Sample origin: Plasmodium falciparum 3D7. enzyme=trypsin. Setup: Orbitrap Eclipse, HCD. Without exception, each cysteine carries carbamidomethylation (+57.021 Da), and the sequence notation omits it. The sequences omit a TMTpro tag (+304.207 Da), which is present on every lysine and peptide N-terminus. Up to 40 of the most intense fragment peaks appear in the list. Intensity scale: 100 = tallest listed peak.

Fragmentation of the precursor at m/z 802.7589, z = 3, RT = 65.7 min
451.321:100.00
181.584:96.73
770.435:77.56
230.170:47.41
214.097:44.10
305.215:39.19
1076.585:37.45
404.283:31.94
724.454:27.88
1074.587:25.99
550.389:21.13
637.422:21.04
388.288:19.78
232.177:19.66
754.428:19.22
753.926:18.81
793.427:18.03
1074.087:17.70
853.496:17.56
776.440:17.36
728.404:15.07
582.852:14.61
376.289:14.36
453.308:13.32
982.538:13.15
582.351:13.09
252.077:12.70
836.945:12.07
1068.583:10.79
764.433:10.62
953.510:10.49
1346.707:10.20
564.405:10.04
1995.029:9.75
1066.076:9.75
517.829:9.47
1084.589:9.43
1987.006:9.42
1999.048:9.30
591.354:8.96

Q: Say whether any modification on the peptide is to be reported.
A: Yes, namely phosphorylation on S3.

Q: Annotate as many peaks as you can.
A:
m/z 451.321: y1
m/z 550.389: y2
m/z 637.422: y3
m/z 724.454: y4
m/z 853.496: y5
m/z 982.538: y6
m/z 404.283: b1
m/z 453.308: b3-H3PO4 2+
m/z 517.829: b4-H3PO4 2+
m/z 582.351: b5-H3PO4 2+
m/z 728.404: b7-H3PO4 2+
m/z 376.289: a1
m/z 305.215: cleaved tag
m/z 582.852: b5-H3PO4 2+ isotope

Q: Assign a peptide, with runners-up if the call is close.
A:
  VKS(+79.97)EEYEESSVK [0.99]

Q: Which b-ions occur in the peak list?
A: b1.